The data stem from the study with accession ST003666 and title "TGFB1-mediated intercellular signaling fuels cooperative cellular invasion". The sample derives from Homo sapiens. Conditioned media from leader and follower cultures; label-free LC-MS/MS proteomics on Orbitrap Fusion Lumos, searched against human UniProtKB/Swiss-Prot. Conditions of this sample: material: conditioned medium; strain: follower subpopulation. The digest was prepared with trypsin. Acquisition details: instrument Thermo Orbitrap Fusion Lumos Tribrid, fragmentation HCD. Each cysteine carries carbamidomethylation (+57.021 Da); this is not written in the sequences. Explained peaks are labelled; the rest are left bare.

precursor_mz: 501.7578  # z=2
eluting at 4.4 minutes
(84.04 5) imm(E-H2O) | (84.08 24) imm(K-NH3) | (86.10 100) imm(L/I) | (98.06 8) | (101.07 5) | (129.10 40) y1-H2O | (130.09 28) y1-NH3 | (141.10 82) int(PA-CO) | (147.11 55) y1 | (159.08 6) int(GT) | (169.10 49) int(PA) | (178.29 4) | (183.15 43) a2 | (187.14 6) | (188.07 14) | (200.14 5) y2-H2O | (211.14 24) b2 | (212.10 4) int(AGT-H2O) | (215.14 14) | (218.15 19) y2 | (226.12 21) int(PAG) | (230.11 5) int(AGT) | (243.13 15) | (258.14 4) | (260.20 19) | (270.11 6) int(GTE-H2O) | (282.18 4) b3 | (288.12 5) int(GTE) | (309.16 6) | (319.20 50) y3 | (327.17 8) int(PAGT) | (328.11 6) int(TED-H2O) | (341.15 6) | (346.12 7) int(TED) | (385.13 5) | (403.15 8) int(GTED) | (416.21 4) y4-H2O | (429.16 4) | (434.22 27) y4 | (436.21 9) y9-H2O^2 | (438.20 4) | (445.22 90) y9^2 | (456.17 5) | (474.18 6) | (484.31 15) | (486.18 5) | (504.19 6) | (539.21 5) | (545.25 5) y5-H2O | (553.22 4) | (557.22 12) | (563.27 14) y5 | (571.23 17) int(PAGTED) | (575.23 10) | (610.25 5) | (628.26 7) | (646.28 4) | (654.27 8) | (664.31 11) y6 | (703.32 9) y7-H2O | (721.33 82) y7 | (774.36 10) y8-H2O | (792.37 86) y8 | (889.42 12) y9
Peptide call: LPAGTEDTAK (very high, 99%)
Modifications: none
Chemical formula: C42H71N11O17
Matched intensity: 83%
Bond coverage: 9 of 9
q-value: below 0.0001
Neutral mass: 1001.501 Da
Cleavage: one end was not made by the enzyme
Stretches of unproven order: none